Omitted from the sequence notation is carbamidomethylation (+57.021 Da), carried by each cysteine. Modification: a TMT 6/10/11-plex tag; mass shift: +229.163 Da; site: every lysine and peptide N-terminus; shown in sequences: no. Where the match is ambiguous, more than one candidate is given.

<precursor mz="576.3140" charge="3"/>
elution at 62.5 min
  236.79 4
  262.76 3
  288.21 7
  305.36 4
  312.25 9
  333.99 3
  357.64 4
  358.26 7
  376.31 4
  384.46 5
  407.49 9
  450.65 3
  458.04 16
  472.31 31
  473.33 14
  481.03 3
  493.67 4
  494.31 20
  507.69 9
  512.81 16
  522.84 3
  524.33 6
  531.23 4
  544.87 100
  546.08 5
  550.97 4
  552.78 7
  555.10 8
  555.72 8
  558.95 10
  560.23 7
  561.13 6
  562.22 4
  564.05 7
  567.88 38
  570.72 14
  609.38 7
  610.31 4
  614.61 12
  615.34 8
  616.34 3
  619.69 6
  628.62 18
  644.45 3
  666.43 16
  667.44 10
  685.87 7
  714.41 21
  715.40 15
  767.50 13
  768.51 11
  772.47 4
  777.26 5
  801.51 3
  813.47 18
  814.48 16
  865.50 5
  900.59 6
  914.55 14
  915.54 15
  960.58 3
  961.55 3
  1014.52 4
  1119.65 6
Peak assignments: [(472.31, "y4"), (714.41, "b4"), (628.62, "b9^2"), (813.47, "b5"), (666.43, "y6"), (458.04, "y8^2"), (914.55, "y8"), (570.72, "precursor-18^3"), (767.50, "y7"), (507.69, "y9^2"), (407.49, "b5^2"), (615.34, "b3"), (609.38, "y5"), (288.21, "y2"), (384.46, "y7^2"), (236.79, "y4^2"), (616.34, "b3+i"), (960.58, "b6")]
Proposed peptides:
#1 QPCVVFTGHPSLR | secure
Chemical formula: C74[13C]4H124N21[15N]O20S
Precursor error: +0.8 ppm
Explained intensity: 33%
Cleavages seen: 8 of 12
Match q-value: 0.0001
Protein's organism: Homo sapiens
Stretches of unproven order: Q1-C3, P10-S11, L12-R13

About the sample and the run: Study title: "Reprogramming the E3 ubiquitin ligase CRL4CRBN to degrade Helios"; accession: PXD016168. The sample comes from Homo sapiens. Proteolysis was carried out with trypsin. These are CID spectra acquired on Orbitrap Fusion Lumos. Fragment masses are of low resolution, good to about 0.5 m/z.